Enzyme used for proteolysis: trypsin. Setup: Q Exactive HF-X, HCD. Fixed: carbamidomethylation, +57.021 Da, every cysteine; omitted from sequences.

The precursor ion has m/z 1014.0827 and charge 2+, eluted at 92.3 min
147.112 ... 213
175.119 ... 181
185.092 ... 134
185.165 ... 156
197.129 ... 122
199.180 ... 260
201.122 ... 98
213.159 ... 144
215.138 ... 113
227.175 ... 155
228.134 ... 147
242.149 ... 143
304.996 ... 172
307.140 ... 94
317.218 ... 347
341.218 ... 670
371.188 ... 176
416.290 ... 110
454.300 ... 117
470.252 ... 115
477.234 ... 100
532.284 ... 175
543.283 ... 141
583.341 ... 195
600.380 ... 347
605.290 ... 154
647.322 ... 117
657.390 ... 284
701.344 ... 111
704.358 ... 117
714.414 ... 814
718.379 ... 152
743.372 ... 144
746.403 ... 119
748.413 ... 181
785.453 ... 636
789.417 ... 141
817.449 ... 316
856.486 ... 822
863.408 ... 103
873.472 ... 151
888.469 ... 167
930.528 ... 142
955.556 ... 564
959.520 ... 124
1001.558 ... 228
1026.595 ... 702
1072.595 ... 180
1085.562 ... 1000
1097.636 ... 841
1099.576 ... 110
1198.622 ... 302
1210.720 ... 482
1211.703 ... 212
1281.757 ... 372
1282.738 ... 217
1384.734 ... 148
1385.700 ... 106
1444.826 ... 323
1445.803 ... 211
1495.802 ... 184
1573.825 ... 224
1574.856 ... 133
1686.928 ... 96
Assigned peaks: y1 +K at 147.112, y3 +GI at 317.218, y4 +V at 416.290, y6 +PS at 600.380, y7 +G at 657.390, y8 +G at 714.414, y9 +A at 785.453, y10 +A at 856.486, y11 +V at 955.556, y12 +A at 1026.595, y13 +A at 1097.636, y14 +L at 1210.720, y15 +A at 1281.757, y16 +Y at 1444.826, y18 +IE at 1686.928, b2 +LV at 213.159, b3 +Q at 341.218, b4 +I at 454.300, b5 +E at 583.341, b6 +Y at 746.403, b7 +A at 817.449, b8 +L at 930.528, b9 +A at 1001.558, b10 +A at 1072.595, a2 at 185.165, int(PS) at 185.092, int(VQ) at 228.134, int(QI) at 242.149, int(IEYA) at 477.234
Suggested sequence: LVQIEYALAAVAAGGPSVGIK [confident]
Modified residues: none
Formula: C93H155N23O27
Monoisotopic mass: 2026.1463 Da
Error: +2.3 ppm
Bonds covered: 17 of 20
Stretches of unproven order: L1-V2, P16-S17, G19-I20